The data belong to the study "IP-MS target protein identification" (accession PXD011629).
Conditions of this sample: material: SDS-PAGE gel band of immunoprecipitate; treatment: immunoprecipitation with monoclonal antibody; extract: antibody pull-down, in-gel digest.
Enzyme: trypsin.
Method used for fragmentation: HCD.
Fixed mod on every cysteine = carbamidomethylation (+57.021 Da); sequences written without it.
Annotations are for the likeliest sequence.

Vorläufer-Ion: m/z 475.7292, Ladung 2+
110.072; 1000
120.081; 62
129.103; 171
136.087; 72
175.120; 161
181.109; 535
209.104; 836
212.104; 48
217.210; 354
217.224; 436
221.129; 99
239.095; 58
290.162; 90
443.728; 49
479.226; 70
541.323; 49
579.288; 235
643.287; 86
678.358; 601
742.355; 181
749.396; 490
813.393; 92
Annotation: imm(H) at 110.07 | y1 at 175.12 | a2 at 181.11 | b2 at 209.10 | b3-18 at 290.16 | parent-64^2 at 443.73 | y5-64 at 579.29 | y5 at 643.29 | y6-64 at 678.36 | y6 at 742.36 | y7-64 at 749.40 | y7 at 813.39
Proposed sequence: HAVGTM[Oxidation]YR
Confidence: 0.99
Competing matches: n/a
PTMs: oxidation on M6
Elemental formula: C40H63N13O12S
Error: -0.1 ppm
Intensity explained: 75%
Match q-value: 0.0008
From protein: Mitochondrial thiamine pyrophosphate carrier (SLC25A19, Q9HC21)
Species: Homo sapiens
Residues the ladder does not order: G4-Y7